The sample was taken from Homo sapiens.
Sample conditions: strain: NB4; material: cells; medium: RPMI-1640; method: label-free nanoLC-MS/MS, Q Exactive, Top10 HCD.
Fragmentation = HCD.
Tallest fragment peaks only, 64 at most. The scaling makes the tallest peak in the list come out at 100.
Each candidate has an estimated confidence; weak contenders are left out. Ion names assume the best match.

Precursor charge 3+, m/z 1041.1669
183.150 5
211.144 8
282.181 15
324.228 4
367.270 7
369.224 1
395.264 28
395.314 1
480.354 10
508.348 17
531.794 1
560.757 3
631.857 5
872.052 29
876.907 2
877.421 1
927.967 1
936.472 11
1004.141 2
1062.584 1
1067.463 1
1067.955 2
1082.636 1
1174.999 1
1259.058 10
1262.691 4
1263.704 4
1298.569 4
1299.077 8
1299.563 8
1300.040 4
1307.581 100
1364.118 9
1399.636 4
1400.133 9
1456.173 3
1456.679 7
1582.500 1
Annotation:
369.224: y3
1067.463: y26++
1174.999: y28++
1259.058: y30++
1307.581: y31++
1364.118: y32++
1399.636: y33++
1456.173: y34++
211.144: b2
324.228: b3
395.264: b4
508.348: b5
1298.569: y31-H2O++
183.150: a2
367.270: a4
480.354: a5
282.181: internal PLA
1067.955: y26++ isotope
1299.077: y31-H2O++ isotope
1400.133: y33++ isotope
1456.679: y34++ isotope
Proposed sequence: LPLALPPASQGC(+57.02)SSGGGGGGGGGSSAGGSGNSRPPR
Assignment confidence: 0.60
Observed mass: 3120.479 Da